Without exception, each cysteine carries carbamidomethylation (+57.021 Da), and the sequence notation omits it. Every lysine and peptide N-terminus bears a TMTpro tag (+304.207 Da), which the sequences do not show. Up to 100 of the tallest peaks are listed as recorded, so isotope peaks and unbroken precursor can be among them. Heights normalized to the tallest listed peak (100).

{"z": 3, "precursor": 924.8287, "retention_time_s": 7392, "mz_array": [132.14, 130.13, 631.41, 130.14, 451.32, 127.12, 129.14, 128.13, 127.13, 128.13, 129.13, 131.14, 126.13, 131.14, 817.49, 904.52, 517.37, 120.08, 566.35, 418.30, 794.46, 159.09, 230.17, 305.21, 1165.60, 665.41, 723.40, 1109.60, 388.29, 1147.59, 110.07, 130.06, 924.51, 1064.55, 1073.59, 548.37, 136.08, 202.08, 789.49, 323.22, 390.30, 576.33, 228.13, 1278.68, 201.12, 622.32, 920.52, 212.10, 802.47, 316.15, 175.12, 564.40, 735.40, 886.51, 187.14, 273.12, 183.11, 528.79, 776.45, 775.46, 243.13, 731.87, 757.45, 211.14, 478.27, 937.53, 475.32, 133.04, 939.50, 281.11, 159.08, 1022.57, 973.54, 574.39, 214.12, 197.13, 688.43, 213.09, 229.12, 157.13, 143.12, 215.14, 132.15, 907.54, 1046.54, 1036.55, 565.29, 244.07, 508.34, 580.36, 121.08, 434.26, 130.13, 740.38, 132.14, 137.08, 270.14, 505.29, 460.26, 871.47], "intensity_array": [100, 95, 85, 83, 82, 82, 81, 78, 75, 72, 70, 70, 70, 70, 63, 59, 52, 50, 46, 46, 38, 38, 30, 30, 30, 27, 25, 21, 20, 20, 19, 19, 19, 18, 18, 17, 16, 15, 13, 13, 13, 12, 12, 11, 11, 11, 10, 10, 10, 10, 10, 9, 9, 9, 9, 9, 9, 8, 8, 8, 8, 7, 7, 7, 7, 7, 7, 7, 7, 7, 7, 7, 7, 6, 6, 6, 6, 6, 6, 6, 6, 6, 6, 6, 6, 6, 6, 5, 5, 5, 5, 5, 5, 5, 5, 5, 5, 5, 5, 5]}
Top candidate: LVNWSCTLNSAISDIEVDK - very strong, 99%
PTMs: only the fixed ones; Calculated monoisotopic mass: 2771.4661 Da; Precursor mass error: -0.7 ppm; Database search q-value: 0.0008; Stretches of unproven order: N9-I12
Annotated peaks: {"126.13": "reporter ion", "127.12": "reporter ion", "127.13": "reporter ion", "128.13": "reporter ion", "128.13": "reporter ion", "129.13": "reporter ion", "129.14": "reporter ion", "130.13": "reporter ion", "130.13": "reporter ion", "130.14": "reporter ion", "131.14": "reporter ion", "131.14": "reporter ion", "132.14": "reporter ion", "132.14": "reporter ion", "132.15": "reporter ion", "133.04": "imm(C(cam))", "159.08": "internal SA", "159.09": "imm(W)", "183.11": "internal IS-H2O", "187.14": "internal TL-CO", "197.13": "internal TL-H2O", "201.12": "internal IS", "202.08": "internal NS", "214.12": "internal VN", "215.14": "internal TL", "228.13": "internal LN", "229.12": "internal DI", "243.13": "internal IE", "273.12": "internal NSA", "305.21": "cleaved tag", "316.15": "internal ISD", "390.30": "a1", "418.30": "b1", "451.32": "y1", "517.37": "b2", "566.35": "y2", "631.41": "b3", "665.41": "y3", "776.45": "y4-H2O", "789.49": "a4", "794.46": "y4", "817.49": "b4", "886.51": "b5-H2O", "904.52": "b5", "907.54": "y5", "1022.57": "y6", "1036.55": "a6", "1046.54": "b6-H2O", "1064.55": "b6", "1109.60": "y7", "1147.59": "b7-H2O", "1165.60": "b7", "1278.68": "b8"}

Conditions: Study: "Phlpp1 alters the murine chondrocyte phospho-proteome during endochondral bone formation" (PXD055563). The specimen is from Mus musculus. Conditions of this sample: material: chondrocytes; extract: total protein (unenriched); fraction: 12. The protease used was trypsin. Spectra were acquired on Orbitrap Fusion Lumos.